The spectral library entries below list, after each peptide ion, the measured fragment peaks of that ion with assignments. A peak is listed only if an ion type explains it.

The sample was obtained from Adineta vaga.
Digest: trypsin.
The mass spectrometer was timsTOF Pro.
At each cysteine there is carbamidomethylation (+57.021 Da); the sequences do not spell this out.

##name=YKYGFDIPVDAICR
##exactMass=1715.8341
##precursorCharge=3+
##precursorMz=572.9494
          mz    abundance        label
======================================
     292.167            6           b2
     312.156            8 PVD internal
     335.147            5           y2
     415.715           23         y7^2
     448.235           14           y3
     472.257            4         y8^2
     483.187            6 YGFD internal
     519.275           34           y4
     634.298          100           y5
     659.316            5           b5
     715.350            4       y6-H2O
     733.367           69           y6
     756.333            4       b6-H2O
     774.346           58           b6
     830.419           78           y7
     859.436           12           a7
     869.422            9       b7-H2O
     887.429           52           b7
$$$$
P(correct): 0.99

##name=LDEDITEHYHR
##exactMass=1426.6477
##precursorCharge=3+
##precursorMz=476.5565
          mz    abundance        label
======================================
     201.121            7           a2
     245.076            7  DE internal
     306.656            8         y4^2
     312.179            6           y2
     340.149            6       b3-H2O
     360.105           36 DED internal
     421.699           18         y6^2
     478.235            7         y7^2
     535.753           11         y8^2
     591.273           16     y9-H2O^2
     595.272            5       y4-NH3
     600.278           50         y9^2
     612.303           47           y4
     648.786           19    y10-H2O^2
     657.789           58        y10^2
     741.342           71           y5
     824.385            5       y6-H2O
     825.367            7       y6-NH3
     842.390          100           y6
     955.478           19           y7
    1070.505           12           y8
$$$$
P(correct): 0.99

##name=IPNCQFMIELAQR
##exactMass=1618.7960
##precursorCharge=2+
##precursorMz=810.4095
          mz    abundance        label
======================================
     365.221           19         y6^2
     372.135            8 PNC internal
     374.215           10           y3
     485.218           10           b4
     487.301           17           y4
     500.194           13 PNCQ internal
     613.277           15           b5
     616.343           26           y5
     647.258            8 PNCQF internal
     705.344            8        y11^2
     729.427           29           y6
     745.349            9    y12-NH3^2
     753.865          100        y12^2
     801.893           15 parent-NH3^2
     860.466           30           y7
     891.386            7           b7
    1007.534           24           y8
    1135.590           14           y9
    1409.667            7          y11
$$$$
P(correct): 0.99